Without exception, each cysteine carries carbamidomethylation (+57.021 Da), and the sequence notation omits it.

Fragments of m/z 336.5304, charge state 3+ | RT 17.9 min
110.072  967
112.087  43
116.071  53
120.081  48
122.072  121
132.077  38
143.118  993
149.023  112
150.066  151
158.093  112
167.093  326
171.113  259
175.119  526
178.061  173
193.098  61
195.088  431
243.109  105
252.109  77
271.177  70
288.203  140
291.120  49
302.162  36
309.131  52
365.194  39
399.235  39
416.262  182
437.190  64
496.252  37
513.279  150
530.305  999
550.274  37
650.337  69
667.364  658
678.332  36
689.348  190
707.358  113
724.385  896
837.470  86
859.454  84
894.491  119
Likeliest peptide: LGLGHNQIR
P(correct): 99%
Modified residues: none; Chemical formula: C43H74N16O12; Monoisotopic mass: 1006.5672 Da; Precursor error: +2.1 ppm; Intensity explained: 86%; Bonds covered: 8 of 8; From protein: Biglycan (BGN, O46403); Position in protein: 262-270; Observed mass: 1006.569 Da
Identified fragments:
110.072: immonium H
112.087: immonium R-NH3
143.118: a2
158.093: y1-NH3
167.093: int. GH-CO
171.113: b2
175.119: y1
195.088: int. GH
243.109: int. NQ
252.109: int. HN
271.177: y2-NH3
288.203: y2
309.131: int. GHN
365.194: int. GLGH
399.235: y3-NH3
416.262: y3
437.190: int. GHNQ
513.279: y4-NH3
530.305: y4
650.337: y5-NH3
667.364: y5
707.358: y6-NH3
724.385: y6
837.470: y7
894.491: y8

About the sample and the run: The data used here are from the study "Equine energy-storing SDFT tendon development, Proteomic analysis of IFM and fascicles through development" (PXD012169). The sample derives from Equus caballus. Recorded for this sample: material: superficial digital flexor tendon interfascicular matrix. Enzyme used for proteolysis: trypsin. Mass spectrometer: Q Exactive.